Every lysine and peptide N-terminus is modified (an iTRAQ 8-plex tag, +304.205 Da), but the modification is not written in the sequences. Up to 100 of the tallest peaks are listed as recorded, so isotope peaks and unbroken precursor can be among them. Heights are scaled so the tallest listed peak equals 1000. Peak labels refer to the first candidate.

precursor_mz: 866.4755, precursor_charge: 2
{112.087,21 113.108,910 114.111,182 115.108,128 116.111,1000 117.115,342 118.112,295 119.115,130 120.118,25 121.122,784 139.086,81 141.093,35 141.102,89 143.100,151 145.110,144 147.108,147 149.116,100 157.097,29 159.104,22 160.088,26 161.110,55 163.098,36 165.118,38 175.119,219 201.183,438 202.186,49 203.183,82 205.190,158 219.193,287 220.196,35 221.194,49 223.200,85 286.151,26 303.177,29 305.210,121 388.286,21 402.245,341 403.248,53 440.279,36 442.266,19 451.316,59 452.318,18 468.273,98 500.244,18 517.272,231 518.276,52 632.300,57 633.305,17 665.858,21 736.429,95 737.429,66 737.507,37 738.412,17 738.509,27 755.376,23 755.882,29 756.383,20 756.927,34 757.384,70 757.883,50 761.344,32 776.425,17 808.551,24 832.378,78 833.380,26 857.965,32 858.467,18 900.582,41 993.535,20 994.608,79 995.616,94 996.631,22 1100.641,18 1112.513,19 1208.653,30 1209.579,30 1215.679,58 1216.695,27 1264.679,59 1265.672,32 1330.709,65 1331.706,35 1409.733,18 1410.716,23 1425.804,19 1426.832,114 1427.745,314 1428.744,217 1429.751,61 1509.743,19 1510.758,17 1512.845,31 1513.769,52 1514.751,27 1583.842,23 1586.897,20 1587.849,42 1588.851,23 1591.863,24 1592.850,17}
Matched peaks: tag reporter 116.111, tag reporter 113.108, tag reporter 121.122, tag reporter 117.115, y3 402.245, tag reporter 118.112, y4 517.272, y1 175.119, tag reporter 114.111, tag reporter 119.115, tag reporter 115.108, cleaved tag 305.210, b1 468.273, y7 832.378, b6 1330.709, y8 1264.679, b5 1215.679, y5 632.300, y3 iso1 403.248, y4 iso1 518.276, b2 900.582, a1 440.279, b6 iso1 1331.706, y8 iso1 1265.672, p-NH3++ 857.965, y6 761.344, y2 303.177, y2-NH3 286.151, y7 iso1 833.380, tag reporter 120.118, b6++ 665.858, imm(R-NH3) 112.087, p-NH3++ iso1 858.467, y4-NH3 500.244, y5 iso1 633.305
Interpretation: YKAEDDVQR
Match probability: 0.99
Lower-ranked matches: none close
Formula: C61[13C]14H122N20[15N]2O24
Monoisotopic mass: 1730.9413 Da
Backbone bonds with an ion: 8 of 8

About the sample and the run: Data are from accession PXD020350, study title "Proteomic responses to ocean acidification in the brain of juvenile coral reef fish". Derived from Acanthochromis polyacanthus. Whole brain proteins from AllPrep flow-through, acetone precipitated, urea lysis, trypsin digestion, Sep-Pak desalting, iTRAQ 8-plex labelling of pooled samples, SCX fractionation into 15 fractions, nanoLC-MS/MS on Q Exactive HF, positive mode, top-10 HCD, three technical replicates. Sample details: material: whole brain; time: juvenile, 5 weeks old; extract: protein, tryptic peptides, SCX fractionated; mixed channels: control and elevated CO2 (short-term, long-term, inter-generational) for sensitive and tolerant parental phenotypes. Digestion: trypsin. Instrument = Q Exactive HF.